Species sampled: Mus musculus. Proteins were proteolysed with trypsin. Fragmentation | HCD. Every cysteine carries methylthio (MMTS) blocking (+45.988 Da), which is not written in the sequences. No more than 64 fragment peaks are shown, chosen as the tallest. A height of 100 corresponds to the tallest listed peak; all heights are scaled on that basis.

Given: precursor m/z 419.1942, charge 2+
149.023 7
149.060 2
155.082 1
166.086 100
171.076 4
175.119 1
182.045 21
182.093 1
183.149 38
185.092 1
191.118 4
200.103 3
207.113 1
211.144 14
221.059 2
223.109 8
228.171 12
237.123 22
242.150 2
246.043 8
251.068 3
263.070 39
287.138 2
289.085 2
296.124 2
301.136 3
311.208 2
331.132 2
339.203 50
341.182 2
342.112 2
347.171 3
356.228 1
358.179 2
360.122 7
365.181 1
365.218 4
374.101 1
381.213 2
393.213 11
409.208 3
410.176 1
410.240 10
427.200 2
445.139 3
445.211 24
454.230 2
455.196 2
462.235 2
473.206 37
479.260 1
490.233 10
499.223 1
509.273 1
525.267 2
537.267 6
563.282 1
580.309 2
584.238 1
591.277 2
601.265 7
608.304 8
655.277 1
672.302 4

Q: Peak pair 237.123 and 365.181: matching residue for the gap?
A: Observed 128.058, residue mass 128.059, matched to glutamine (Q).

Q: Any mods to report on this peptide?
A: Yes. The peptide carries the following: oxidation on M2.

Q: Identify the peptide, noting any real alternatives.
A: DM[Oxidation]PIQAF 98%

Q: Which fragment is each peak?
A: y1 (166.086) | y2 (237.123) | y3 (365.181) | b2 (263.070) | b3 (360.122) | b4 (473.206) | b5 (601.265) | b6 (672.302) | y3-H2O (347.171) | b3-CH4SO (296.124) | b3-H2O (342.112) | b4-CH4SO (409.208) | b4-H2O (455.196) | b5-CH4SO (537.267) | b5-NH3 (584.238) | b6-CH4SO (608.304) | b6-NH3 (655.277) | a4 (445.211) | int PI-CO (183.149) | int QA (200.103) | int PI (211.144) | int IQ (242.150) | int PIQ (339.203) | int M[Oxidation]PI (358.179) | int PIQA (410.240)

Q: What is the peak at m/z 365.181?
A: The ion y3 gives the peak at m/z 365.181; it corresponds to the last 3 residues (QAF), charge 1+.